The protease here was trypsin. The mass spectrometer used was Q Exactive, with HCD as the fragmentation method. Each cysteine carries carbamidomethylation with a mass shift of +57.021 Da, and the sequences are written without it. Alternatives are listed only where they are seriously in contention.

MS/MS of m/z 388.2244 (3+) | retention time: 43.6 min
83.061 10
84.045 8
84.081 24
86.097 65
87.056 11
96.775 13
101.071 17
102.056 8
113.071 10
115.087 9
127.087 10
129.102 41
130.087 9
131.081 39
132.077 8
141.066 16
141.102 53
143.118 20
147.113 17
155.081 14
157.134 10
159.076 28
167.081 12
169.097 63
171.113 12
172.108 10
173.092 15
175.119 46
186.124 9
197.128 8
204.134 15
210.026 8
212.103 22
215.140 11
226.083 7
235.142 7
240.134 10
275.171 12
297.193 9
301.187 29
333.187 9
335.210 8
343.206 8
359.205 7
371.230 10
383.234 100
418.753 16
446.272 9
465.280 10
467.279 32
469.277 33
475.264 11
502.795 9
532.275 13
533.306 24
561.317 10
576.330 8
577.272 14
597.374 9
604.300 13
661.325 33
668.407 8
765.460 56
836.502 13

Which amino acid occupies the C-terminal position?
K, that is, lysine.

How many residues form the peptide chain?
13 amino acid residues.

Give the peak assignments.
y1 +K	147.113
y2 +G	204.134
y3 +P	301.187
y5 +PA	469.277
y5++	235.142
y6 +K	597.374
y7 +A	668.407
y8 +P	765.460
y8++	383.234
y9 +A	836.502
y9++	418.753
y10++ +P	467.279
y11++ +A	502.795
b2 +AS	159.076
y1-H2O	129.102
y1-NH3	130.087
y2-H2O	186.124
b2-H2O	141.066
b3-H2O	212.103
a2	131.081
APA internal	240.134
PAK internal	297.193
PAPAK internal	465.280
immonium K-NH3	84.081

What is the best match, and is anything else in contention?
#1 ASAPAPAKPAPGK: 99%